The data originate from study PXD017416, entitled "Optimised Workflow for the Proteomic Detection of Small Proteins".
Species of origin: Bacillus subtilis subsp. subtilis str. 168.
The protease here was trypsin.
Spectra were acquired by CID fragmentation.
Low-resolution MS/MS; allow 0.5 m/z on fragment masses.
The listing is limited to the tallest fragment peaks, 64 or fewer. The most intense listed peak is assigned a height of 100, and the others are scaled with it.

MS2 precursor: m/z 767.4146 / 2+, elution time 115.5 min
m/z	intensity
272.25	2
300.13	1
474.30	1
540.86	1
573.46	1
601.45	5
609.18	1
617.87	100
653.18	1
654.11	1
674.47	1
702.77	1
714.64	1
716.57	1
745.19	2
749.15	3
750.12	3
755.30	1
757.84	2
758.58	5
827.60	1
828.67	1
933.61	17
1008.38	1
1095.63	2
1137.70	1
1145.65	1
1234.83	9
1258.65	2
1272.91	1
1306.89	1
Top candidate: WLPGFPYQGVTIR (near certain)
Chemical formula: C75H108N18O17; Precursor mass error: +0.4 ppm; Backbone bonds with an ion: 2 of 12; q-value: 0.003; Protein match: Penicillin-binding protein 4* (pbpE, P32959); Location: 89-101; Protein's organism: Bacillus subtilis; Observed mass: 1532.815 Da; Order taken from the database: W1-L2, P3-F5, P6-R13
Fragment annotation:
617.87 y11++
933.61 y8
1234.83 y11
601.45 b5
758.58 prec-H2O++